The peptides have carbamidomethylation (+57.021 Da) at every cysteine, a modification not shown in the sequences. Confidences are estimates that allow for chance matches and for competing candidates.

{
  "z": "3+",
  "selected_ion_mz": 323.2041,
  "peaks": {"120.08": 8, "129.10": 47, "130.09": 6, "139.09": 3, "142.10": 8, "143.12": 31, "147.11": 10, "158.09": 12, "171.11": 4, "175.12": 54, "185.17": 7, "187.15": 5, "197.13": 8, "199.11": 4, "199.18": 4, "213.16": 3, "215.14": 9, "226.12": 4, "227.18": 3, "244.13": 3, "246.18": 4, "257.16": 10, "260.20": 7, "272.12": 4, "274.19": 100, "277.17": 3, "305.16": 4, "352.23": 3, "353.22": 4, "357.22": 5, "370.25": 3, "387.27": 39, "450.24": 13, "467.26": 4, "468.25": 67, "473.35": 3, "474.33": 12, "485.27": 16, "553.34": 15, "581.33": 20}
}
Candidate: [Glu->pyro-Glu]-EIKDILVR (more likely than not, 70%)
Measured neutral mass: 966.590 Da
Peak identities:
* 175.12 = y1
* 274.19 = y2
* 387.27 = y3
* 353.22 = b3
* 468.25 = b4
* 581.33 = b5
* 158.09 = y1-NH3
* 257.16 = y2-NH3
* 370.25 = y3-NH3
* 450.24 = b4-H2O
* 197.13 = a2
* 553.34 = a5
* 185.17 = int(LV-CO)
* 199.18 = int(IL-CO)
* 213.16 = int(LV)
* 227.18 = int(IL)
* 244.13 = int(KD)
* 357.22 = int(IKD)

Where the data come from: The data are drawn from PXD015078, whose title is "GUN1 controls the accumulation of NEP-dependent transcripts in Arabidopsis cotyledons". Sample species: Arabidopsis thaliana. The sample: strain: Col-0; genotype: wild type; material: seedlings (cotyledons); treatment: lincomycin; time: 6 days after sowing; extract: soluble protein fraction. Enzyme: trypsin. Mass spectrometer used: Q Exactive.